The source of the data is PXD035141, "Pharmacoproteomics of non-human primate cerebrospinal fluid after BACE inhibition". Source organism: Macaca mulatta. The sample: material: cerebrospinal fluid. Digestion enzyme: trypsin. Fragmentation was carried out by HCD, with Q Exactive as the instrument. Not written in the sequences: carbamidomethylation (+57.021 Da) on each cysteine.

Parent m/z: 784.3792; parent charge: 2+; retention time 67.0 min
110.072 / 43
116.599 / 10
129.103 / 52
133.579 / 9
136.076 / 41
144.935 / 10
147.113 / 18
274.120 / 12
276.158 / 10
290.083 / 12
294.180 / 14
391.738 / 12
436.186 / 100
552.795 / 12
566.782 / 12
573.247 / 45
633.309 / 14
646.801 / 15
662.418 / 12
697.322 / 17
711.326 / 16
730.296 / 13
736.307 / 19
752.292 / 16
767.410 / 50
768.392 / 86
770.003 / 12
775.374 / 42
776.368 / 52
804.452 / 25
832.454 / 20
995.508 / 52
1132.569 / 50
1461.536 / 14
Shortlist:
1. RLGMFNIYHCEK 90%
Modified residues: only the fixed ones; Theoretical neutral mass: 1566.7435 Da; Error: +0.2 ppm; Explained intensity: 62%; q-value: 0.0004
Ion assignments:
ion	m/z
y1	147.113
y2	276.158
y3	436.186
y4	573.247
y5	736.307
b7	832.454
b8	995.508
b9	1132.569
b9 2+	566.782
b10 2+	646.801
b11 2+	711.326
y1-H2O	129.103
y11-H2O 2+	697.322
a7	804.452
precursor-H2O 2+	775.374
H immonium	110.072
Y immonium	136.076